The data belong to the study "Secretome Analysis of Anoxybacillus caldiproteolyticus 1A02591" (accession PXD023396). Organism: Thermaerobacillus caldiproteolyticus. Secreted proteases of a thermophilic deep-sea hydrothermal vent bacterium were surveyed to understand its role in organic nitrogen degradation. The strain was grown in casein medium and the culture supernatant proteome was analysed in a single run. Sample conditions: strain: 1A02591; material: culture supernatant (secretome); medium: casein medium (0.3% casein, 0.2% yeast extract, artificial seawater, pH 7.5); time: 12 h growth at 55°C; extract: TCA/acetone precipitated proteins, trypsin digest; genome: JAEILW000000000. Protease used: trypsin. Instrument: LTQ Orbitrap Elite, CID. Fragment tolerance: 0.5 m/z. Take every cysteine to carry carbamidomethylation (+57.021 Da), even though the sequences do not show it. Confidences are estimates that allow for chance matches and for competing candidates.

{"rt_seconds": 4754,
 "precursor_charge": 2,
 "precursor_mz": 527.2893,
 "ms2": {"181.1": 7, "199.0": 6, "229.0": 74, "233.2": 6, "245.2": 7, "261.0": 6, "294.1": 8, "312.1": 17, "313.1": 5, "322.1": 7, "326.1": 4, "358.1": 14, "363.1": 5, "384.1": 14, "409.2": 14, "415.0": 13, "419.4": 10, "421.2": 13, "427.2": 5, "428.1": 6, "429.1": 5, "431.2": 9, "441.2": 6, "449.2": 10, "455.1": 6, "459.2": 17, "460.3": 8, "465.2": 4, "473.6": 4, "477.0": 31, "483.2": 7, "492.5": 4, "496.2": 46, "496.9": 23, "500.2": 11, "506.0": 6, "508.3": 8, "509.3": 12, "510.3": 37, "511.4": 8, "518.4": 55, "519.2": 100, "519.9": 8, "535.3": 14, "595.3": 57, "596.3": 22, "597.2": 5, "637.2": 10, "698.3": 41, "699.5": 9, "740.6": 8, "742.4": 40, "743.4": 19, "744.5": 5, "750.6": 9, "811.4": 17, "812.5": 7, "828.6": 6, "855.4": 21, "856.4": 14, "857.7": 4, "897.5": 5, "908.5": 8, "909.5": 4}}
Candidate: TPLFSVYAR, confident, 99%
Molecular formula: C50H76N12O13
Explained intensity: 46%
Observed mass: 1052.564 Da
Order not fixed by the main ion series: Y7-R9
Peaks accounted for: b2-H2O = 181.1 | b2 = 199.0 | b3-H2O = 294.1 | b3 = 312.1 | y3 = 409.2 | y7-H2O²⁺ = 419.4 | a4 = 431.2 | b4-H2O = 441.2 | b4 = 459.2 | y8²⁺ = 477.0 | y4 = 508.3 | precursor-H2O²⁺ = 518.4 | precursor-NH3²⁺ = 519.2 | y5 = 595.3 | y5 isotope = 596.3 | y6 = 742.4 | y6 isotope = 743.4 | y7 = 855.4 | y7 isotope = 856.4